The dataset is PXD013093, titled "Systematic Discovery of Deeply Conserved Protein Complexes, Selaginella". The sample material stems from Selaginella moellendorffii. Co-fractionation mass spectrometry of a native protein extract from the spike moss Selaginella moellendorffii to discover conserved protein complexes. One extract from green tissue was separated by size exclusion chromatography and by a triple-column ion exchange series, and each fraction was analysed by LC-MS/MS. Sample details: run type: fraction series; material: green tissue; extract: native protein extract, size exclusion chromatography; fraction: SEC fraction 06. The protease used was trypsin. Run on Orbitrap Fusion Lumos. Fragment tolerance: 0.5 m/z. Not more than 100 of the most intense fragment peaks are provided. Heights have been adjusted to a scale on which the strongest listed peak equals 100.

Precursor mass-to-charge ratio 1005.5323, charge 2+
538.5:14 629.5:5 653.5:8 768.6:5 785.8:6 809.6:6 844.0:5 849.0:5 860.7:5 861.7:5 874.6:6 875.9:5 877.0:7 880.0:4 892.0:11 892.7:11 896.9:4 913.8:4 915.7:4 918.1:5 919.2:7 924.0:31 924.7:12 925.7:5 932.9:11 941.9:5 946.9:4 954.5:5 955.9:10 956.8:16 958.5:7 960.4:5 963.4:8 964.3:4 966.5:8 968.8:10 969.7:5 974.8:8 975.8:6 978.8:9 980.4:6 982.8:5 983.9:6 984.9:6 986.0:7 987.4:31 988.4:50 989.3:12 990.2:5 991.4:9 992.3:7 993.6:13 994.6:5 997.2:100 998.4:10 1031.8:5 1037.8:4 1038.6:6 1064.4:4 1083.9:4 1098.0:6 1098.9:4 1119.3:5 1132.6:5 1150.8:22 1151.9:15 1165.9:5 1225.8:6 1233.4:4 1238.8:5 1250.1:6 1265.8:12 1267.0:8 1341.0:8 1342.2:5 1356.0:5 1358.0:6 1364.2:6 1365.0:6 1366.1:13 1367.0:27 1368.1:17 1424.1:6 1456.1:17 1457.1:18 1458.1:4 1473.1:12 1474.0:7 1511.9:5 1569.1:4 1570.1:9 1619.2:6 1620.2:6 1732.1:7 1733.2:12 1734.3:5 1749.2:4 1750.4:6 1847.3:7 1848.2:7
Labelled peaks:
* 538.5 = y4
* 653.5 = y5 +D
* 768.6 = y6 +D
* 924.7 = y7 +R
* 1037.8 = y8 +L
* 1150.8 = y9 +L
* 1265.8 = y10 +D
* 1511.9 = y12 +FV
* 1569.1 = y13 +G
* 860.7 = b8
* 1358.0 = b12
* 1473.1 = b13 +D
* 1749.2 = b15 +YI
* 629.5 = b6-17
* 955.9 = b9-18
* 956.8 = b9-17
* 1225.8 = b11-17
* 1341.0 = b12-17
* 1456.1 = b13-17
* 1732.1 = b15-17
* 932.9 = b16^2 or y16-18^2
* 925.7 = y7 iso1
* 1151.9 = y9 iso1
* 1267.0 = y10 iso1
* 1342.2 = b12-17 iso1
* 1457.1 = b13-17 iso1
* 1474.0 = b13 iso1
ID: QVTLGFVDLLRDDYIDK [almost certain]
Calculated monoisotopic mass: 2009.0470 Da | Precursor mass error: +1.5 ppm | Share of listed intensity explained: 27% | Bonds covered: 10 of 16 | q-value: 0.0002